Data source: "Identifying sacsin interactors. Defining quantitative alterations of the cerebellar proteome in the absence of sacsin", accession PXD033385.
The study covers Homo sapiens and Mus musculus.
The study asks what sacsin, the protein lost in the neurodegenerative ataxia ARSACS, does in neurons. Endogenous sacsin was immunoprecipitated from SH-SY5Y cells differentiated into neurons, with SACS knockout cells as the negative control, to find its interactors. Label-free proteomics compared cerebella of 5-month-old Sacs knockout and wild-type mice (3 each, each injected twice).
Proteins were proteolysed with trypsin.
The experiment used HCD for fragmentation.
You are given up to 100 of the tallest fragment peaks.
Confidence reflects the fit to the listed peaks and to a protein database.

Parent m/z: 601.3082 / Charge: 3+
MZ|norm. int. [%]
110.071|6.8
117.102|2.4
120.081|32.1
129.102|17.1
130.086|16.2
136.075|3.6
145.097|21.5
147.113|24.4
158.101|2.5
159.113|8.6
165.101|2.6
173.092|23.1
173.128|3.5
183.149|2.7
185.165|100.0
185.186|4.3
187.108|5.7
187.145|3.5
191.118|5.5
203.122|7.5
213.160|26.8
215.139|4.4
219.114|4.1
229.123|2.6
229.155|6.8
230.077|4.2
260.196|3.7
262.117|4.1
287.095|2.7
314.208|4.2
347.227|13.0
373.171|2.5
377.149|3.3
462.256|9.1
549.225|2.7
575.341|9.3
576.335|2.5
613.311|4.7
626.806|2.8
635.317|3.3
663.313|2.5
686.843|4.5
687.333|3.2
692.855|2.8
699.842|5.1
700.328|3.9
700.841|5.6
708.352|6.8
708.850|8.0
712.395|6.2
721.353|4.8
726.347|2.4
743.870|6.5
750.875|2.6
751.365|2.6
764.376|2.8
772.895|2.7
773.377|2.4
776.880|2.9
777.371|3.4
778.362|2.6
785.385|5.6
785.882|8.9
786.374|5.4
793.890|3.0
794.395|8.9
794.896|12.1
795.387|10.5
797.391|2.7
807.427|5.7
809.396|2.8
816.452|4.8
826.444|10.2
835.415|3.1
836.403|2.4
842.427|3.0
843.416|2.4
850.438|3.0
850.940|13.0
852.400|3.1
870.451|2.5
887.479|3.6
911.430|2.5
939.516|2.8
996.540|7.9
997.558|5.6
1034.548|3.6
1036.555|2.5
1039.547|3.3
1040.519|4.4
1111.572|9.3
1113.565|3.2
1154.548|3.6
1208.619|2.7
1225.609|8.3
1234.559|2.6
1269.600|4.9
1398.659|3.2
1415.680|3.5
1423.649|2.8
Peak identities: {"y1": 147.113, "y2": 260.196, "y3": 347.227, "y6": 576.335, "y13^2+": 686.843, "y16^2+": 850.940, "b2": 173.092, "b3^2+": 165.101, "y1-H2O": 129.102, "y1-NH3": 130.086, "y16-NH3^2+": 842.427, "a2": 145.097, "immonium Y": 136.075}
Call: TARTSSYKAMEAASSLK
Confidence: 99%
Modifications: none
Formula: C75H128N22O27S
Precursor error: -0.7 ppm
From protein: Histone-lysine N-methyltransferase NSD2 (NSD2, O96028)
Residues: 566-582
Organism: Homo sapiens